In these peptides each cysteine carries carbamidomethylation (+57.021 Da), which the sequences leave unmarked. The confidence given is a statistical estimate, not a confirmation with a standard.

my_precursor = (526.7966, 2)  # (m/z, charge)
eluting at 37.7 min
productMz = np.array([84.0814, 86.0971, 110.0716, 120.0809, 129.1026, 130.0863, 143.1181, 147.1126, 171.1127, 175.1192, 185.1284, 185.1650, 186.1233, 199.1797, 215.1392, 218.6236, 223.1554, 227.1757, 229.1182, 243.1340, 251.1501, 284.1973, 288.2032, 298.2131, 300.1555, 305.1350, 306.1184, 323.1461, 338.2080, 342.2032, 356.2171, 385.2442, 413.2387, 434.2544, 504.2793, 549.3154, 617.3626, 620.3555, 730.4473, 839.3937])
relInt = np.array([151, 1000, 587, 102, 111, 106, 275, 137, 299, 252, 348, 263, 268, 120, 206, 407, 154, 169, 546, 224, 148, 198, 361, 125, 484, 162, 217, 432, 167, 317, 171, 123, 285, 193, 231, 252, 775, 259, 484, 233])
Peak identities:
imm(L/I): 86.0971
y5: 617.3626
imm(H): 110.0716
y6: 730.4473
b3: 323.1461
y2: 288.2032
y1: 175.1192
b5: 549.3154
y4: 504.2793
int. EI: 243.1340
b3-NH3: 306.1184
int. EI-CO: 215.1392
y7^2+: 434.2544
int. II: 227.1757
b3-H2O: 305.1350
int. HI-CO: 223.1554
int. HI: 251.1501
int. II-CO: 199.1797
Interpretation: ANHIISEIR 99%
Molecular formula: C45H77N15O14 | Theoretical neutral mass: 1051.5774 Da | Bond coverage: 6 of 8 | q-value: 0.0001 | Precursor neutral mass: 1051.579 Da | Order taken from the database: A1-N2, S6-E7

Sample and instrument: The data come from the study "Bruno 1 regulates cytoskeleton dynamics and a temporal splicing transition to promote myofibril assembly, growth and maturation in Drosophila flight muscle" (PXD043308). The sample is from Drosophila melanogaster. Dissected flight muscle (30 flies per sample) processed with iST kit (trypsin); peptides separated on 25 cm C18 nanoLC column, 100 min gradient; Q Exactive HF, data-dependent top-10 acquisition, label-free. Proteins were proteolysed with trypsin. Tandem mass spectra were obtained on Q Exactive HF by means of HCD fragmentation.